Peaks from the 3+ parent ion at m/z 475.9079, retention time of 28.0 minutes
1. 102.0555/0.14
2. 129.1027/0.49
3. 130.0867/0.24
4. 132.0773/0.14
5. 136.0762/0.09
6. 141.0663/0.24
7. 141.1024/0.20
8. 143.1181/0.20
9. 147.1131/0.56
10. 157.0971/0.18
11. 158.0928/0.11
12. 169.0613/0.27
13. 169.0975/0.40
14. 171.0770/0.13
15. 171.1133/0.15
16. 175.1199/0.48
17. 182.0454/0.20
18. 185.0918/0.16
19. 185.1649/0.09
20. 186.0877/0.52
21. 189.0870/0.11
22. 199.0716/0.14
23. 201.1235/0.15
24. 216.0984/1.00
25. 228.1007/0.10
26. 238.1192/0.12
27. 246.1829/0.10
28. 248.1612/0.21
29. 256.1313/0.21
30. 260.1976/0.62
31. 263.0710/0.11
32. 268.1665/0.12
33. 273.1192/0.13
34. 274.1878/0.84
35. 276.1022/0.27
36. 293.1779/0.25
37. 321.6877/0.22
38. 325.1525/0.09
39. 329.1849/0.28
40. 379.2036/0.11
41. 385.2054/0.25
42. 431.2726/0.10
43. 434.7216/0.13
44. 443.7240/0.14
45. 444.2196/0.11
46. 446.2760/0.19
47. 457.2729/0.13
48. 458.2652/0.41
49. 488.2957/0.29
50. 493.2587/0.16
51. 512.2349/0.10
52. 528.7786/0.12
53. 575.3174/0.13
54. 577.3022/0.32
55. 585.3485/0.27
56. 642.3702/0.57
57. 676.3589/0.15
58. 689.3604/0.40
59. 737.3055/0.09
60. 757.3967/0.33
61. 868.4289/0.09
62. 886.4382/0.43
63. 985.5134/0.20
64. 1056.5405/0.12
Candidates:
* ANSPAVEDGPGAK(cam)R (confidence 75%)
Neutral mass: 1424.702 Da
Labelled peaks: 102.0555 -> immonium E, 158.0928 -> a2, 169.0613 -> b2-NH3, 175.1199 -> y1, 186.0877 -> b2, 238.1192 -> int. SPA-H2O, 256.1313 -> int. SPA, 268.1665 -> int. PAV, 273.1192 -> b3, 293.1779 -> y5++, 321.6877 -> y6++, 379.2036 -> y7++, 385.2054 -> y11+++, 431.2726 -> y3, 434.7216 -> y8-H2O++, 443.7240 -> y8++, 488.2957 -> y4, 493.2587 -> y9++, 512.2349 -> int. PAVED, 528.7786 -> y10++, 577.3022 -> y11++, 585.3485 -> y5, 642.3702 -> y6, 757.3967 -> y7, 868.4289 -> y8-H2O, 886.4382 -> y8, 985.5134 -> y9, 1056.5405 -> y10

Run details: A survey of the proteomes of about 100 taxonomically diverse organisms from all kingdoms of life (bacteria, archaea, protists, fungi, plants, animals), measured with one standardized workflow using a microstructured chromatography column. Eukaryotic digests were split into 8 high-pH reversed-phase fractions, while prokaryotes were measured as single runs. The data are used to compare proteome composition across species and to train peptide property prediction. The sample: organism: Gallus gallus; fraction: high-pH fraction 7. Digestion enzyme: trypsin. Instrument and fragmentation method: Q Exactive, HCD.